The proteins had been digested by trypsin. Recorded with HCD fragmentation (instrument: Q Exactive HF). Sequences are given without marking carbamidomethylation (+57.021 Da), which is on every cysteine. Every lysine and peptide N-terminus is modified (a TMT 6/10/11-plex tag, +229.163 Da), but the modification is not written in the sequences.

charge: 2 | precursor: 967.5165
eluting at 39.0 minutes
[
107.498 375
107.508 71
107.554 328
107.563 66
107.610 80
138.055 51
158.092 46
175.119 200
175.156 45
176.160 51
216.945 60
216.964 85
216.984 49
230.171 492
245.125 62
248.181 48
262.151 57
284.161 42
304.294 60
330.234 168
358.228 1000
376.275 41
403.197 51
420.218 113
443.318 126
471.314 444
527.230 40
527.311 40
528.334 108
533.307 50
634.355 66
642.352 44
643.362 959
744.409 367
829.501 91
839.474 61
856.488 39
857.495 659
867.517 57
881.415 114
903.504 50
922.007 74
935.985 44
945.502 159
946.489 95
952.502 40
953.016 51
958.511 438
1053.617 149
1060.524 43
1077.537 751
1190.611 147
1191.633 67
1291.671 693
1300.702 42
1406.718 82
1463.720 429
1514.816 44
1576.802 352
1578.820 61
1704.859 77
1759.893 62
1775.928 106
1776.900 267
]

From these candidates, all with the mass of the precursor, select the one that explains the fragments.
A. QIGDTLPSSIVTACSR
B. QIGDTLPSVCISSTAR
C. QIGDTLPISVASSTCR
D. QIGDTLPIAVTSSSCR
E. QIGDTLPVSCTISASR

The peptide is QIGDTLPVSCTISASR (E).

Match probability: 0.99
Peak labels: y1-NH3+ 158.092; y1+ 175.119; tag ion 230.171; y2-NH3+ 245.125; y2+ 262.151; PVS internal 284.161; a1+ 330.234; b1+ 358.228; y4-NH3+ 403.197; y4+ 420.218; a2+ 443.318; b2+ 471.314; b3+ 528.334; y5+ 533.307; y6+ 634.355; b4+ 643.362; b5+ 744.409; a6+ 829.501; b6-H2O+ 839.474; b6+ 857.495; y8+ 881.415; parent-H2O++ 958.511; b8+ 1053.617; y10+ 1077.537; y11+ 1190.611; y12+ 1291.671; y14+ 1463.720; b12+ 1514.816; y15+ 1576.802